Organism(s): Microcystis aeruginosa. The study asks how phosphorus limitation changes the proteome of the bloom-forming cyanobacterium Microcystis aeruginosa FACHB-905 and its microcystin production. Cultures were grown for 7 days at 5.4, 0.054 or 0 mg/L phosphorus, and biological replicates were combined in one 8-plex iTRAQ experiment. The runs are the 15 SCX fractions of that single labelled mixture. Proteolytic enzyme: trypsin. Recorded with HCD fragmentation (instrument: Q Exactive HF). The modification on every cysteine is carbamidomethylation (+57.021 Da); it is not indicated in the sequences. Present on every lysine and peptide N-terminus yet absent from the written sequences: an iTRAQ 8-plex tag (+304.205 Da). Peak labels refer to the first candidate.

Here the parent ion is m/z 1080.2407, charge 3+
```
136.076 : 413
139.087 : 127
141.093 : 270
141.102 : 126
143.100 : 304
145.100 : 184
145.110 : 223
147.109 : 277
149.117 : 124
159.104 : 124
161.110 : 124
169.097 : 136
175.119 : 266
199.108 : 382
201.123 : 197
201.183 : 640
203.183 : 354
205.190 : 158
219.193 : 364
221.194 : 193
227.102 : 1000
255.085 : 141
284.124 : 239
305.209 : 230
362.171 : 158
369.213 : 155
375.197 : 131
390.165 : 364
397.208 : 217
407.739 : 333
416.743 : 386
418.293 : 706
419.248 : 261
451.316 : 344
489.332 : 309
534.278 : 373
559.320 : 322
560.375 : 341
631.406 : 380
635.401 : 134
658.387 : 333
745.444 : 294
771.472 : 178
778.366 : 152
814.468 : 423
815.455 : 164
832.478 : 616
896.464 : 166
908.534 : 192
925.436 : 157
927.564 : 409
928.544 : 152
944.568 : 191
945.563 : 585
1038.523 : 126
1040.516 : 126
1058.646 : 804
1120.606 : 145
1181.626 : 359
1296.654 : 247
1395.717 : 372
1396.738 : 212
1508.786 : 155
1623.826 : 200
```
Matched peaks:
y1+ +R: 175.119
y3+ +AE: 375.197
y5+ +AL: 559.320
y6+ +V: 658.387
y7+ +I: 771.472
y8+ +H: 908.534
y11+ +GSE: 1181.626
y12+ +D: 1296.654
y13+ +V: 1395.717
y14+ +I: 1508.786
y15+ +D: 1623.826
y17++ +PA: 896.464
b1+ +I: 418.293
b2+ +A: 489.332
b3+ +A: 560.375
b4+ +A: 631.406
b5+ +N: 745.444
b6+ +S: 832.478
b7+ +I: 945.563
b8+ +L: 1058.646
b6-H2O+: 814.468
b6-NH3+: 815.455
b7-H2O+: 927.564
b7-NH3+: 928.544
int. PA-CO: 141.102
int. PA: 169.097
int. PE-CO: 199.108
int. SI: 201.123
int. PE: 227.102
int. PAD: 284.124
int. PEY: 390.165
int. PADI: 397.208
immonium Y: 136.076
intact tag: 305.209
Matches:
1) IAAANSILPEYPADIVDGSEHIVALAER [99%]
PTMs: only the fixed ones; Chemical formula: C137[13C]7H232N37[15N]O46; Precursor mass error: -5.7 ppm; Share of listed intensity explained: 62%; Bond coverage: 20 of 27; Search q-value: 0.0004; From protein: DNA-binding ferritin-like protein (MAE_62840, B0JLA7); Protein's organism: Microcystis aeruginosa